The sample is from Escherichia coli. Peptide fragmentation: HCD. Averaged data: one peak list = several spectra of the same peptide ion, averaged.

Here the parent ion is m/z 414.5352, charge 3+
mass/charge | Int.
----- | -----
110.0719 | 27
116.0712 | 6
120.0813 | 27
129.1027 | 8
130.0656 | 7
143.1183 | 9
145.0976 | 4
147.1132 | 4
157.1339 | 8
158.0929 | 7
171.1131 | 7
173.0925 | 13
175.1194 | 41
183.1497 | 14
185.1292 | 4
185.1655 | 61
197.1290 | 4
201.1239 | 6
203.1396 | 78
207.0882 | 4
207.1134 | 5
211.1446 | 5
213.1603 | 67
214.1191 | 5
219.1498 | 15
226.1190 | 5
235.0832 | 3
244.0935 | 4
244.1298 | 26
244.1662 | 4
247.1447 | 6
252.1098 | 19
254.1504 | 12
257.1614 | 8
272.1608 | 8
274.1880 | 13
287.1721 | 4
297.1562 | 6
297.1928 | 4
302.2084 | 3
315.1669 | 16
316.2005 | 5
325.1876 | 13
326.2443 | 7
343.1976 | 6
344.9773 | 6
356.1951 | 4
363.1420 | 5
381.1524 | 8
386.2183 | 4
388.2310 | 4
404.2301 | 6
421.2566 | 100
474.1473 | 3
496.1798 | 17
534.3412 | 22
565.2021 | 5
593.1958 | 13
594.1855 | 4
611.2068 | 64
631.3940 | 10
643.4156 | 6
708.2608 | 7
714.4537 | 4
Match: HNEDDPIFVR (0.99)
PTMs: none
Elemental formula: C54H80N16O18
Monoisotopic mass: 1240.5836 Da
Matched intensity: 51%
Fragment ions: y3 at 421.26, b5 at 611.21, y1 at 175.12, immonium H at 110.07, immonium F at 120.08, y4 at 534.34, b2 at 252.11, b4 at 496.18, int(FV-28) at 219.15, int(PI-28) at 183.15, y2 at 274.19, b5-18 at 593.20, y5 at 631.39, y2-17 at 257.16, b3 at 381.15, b6 at 708.26, y1-17 at 158.09, int(FV) at 247.14, y3-17 at 404.23, b3-18 at 363.14, y5^2 at 316.20, int(PI) at 211.14, int(NE) at 244.09, b5-17 at 594.19, int(NEDD) at 474.15, b2-17 at 235.08